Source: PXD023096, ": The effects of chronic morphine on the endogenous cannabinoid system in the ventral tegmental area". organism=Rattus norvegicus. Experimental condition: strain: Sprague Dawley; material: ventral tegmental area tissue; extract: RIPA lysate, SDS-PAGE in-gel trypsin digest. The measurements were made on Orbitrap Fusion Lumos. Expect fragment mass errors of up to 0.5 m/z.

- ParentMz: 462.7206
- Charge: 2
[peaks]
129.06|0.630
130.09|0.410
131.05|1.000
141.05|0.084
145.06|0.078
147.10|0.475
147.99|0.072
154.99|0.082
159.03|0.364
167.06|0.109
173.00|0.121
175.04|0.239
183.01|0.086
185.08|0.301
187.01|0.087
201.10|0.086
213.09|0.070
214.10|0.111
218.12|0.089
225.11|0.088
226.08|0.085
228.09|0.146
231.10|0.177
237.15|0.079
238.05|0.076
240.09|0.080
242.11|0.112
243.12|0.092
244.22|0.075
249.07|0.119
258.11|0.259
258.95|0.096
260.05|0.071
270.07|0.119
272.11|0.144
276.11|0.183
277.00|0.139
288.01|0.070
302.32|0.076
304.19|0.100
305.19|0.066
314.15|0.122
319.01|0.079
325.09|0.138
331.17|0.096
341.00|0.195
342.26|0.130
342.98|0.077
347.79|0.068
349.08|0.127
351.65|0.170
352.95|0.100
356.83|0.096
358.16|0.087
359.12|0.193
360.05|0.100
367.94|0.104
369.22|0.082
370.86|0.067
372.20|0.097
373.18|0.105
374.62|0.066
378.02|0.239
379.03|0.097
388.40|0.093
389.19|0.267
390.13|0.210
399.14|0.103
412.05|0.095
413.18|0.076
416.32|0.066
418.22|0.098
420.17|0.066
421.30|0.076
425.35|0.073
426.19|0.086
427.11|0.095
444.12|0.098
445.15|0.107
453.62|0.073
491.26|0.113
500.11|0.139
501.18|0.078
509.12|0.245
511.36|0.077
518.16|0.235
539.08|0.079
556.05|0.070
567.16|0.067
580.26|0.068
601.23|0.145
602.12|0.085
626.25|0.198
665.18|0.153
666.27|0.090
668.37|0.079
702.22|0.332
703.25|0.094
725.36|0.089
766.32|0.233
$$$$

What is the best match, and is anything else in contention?
SATM[+15.9949]ELEK - 99%

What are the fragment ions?
131.05: a2, 129.06: y1-H2O, 147.10: y1, 159.03: b2, 389.19: y3, 258.11: y2-H2O, 518.16: y4 or b5-H2O, 766.32: y6, 276.11: y2, 665.18: y5, 242.11: b3-H2O, 372.20: y3-NH3, 141.05: b2-H2O

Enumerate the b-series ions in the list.
b2.